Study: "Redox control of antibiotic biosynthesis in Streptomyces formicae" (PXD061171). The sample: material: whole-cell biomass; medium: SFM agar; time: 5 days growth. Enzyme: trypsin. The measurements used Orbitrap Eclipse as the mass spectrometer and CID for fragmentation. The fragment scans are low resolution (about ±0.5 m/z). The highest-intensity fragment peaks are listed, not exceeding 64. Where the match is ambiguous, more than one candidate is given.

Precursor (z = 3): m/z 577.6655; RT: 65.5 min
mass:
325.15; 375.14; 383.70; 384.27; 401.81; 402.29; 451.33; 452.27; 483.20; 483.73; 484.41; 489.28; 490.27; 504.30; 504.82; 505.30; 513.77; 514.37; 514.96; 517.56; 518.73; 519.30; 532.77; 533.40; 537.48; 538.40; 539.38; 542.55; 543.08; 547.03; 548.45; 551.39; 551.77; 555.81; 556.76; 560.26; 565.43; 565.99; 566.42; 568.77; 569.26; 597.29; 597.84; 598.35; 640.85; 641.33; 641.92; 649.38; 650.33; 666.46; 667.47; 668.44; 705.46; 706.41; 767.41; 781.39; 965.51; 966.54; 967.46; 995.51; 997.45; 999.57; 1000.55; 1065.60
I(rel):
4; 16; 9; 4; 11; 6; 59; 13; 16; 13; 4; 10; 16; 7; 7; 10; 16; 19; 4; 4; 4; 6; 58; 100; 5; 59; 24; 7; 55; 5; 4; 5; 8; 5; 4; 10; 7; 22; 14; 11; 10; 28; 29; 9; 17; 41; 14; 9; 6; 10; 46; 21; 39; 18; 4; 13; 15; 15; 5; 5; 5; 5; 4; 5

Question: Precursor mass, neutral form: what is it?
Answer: The m/z less the proton mass (1.00728), all multiplied by 3, is 1729.975 Da.

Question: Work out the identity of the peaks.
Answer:
451.33	y1 +K(tmtpro)
538.40	y2 +S
667.47	y3 +E
513.77	y6(2+) +PYV
705.46	b4
401.81	b5(2+) +P
965.51	b6 +Y
483.20	b6(2+)
532.77	b7(2+) +V
597.29	b8(2+) +E
641.33	b9(2+) +S
649.38	y3-H2O
504.82	y6-H2O(2+)
452.27	y1 M+1
539.38	y2 M+1
668.44	y3 M+1
706.41	b4 M+1

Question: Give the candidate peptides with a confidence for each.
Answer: (tmtpro)-LSEAPYVESK(tmtpro)
Probability correct: 0.99

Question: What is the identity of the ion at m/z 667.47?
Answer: At m/z 667.47 the ion is y3, which denotes the last 3 residues (ESK), charge 1+.

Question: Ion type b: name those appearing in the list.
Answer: b4, b5, b6, b7, b8 and b9.